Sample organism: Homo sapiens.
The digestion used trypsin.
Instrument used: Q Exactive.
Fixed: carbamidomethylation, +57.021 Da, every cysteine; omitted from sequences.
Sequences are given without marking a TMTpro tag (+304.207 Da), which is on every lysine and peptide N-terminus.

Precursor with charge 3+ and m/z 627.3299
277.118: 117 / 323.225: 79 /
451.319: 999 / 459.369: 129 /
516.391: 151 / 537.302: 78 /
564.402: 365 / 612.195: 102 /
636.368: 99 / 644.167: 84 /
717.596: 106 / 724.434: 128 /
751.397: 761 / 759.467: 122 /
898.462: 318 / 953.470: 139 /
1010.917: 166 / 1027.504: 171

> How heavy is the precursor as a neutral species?
1878.968 Da, from (m/z − 1.00728) × 3.

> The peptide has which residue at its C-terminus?
The residue is lysine (K).

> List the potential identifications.
MTVDFEECLK
Confidence: very strong
Other contenders: nothing close

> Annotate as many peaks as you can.
internal FE = 277.118, y1 = 451.319, b2 = 537.302, y2 = 564.402, b3 = 636.368, y3 = 724.434, b4 = 751.397, b5 = 898.462, b6 = 1027.504

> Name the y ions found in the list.
y1, y2 and y3.

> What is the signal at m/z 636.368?
m/z 636.368 represents b3, namely the first 3 residues (MTV), charge 1+.

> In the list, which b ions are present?
b2, b3, b4, b5 and b6.